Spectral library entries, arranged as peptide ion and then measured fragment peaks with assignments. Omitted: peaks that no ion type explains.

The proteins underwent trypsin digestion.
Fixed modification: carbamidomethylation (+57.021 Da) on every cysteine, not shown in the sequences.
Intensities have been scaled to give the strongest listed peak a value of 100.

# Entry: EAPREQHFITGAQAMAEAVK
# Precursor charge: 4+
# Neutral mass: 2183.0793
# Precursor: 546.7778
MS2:
101.071 31 "Imm-Q"
102.055 23 "a1"
104.053 43 "Imm-M"
110.071 36 "Imm-H"
120.081 66 "Imm-F"
129.102 61 "y1-18"
130.086 38 "y1-17"
147.113 56 "y1"
201.087 29 "b2"
246.180 24 "y2"
272.123 35 "int AEA"
317.218 34 "y3"
415.695 18 "b7-18^2"
424.703 39 "b7^2"
446.260 27 "y4"
498.237 84 "b8^2"
517.297 100 "y5"
554.778 39 "b9^2"
596.298 32 "b10-18^2"
605.302 20 "b10^2"
624.809 59 "b11-18^2"
633.814 85 "b11^2"
648.336 63 "y6"
660.324 23 "b12-18^2"
669.333 69 "b12^2"
719.372 68 "y7"
733.359 37 "b13^2"
768.878 17 "b14^2"
848.397 27 "b7"
Assignment confidence: 99%